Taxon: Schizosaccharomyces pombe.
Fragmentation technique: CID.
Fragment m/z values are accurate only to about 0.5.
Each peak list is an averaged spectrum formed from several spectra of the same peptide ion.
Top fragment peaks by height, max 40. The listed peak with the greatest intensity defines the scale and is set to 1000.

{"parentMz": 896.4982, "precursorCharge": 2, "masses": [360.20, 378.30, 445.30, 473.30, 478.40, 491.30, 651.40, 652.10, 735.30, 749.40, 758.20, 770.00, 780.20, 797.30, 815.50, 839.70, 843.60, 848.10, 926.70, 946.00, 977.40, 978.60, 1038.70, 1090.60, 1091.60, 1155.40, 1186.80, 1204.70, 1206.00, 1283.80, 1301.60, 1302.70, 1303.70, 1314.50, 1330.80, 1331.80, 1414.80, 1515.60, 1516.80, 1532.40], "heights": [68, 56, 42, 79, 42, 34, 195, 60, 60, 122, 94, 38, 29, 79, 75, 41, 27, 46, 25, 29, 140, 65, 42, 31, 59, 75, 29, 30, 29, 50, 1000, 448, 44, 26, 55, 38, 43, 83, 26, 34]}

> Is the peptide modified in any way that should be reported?
No modification to report.

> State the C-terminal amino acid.
Lysine, K.

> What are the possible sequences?
  IYTLPNIEIQEAFLK (99%)

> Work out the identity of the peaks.
1301.60  y11
1302.70  y11 M+1
651.40  y11^2
977.40  y8
749.40  y13-H2O^2
758.20  y13^2
1515.60  y13 or b13-NH3
473.30  b4-H2O
797.30  b7-H2O
815.50  b7
360.20  b3-H2O
978.60  y8 M+1
735.30  y6
378.30  b3
1283.80  y11-H2O
1414.80  y12
478.40  y4
491.30  b4
1090.60  y9
1204.70  y10
1314.50  b11

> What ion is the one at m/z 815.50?
At m/z 815.50 the ion is b7, which denotes the first 7 residues (IYTLPNI), charge 1+.

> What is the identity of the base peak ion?
The signal at m/z 1301.60 corresponds to y11, namely the last 11 residues (PNIEIQEAFLK), charge 1+.

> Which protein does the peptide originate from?
NuA4 acetyltransferase complex subunit Tra2 (tra2, Q10064), residues 2838 to 2852.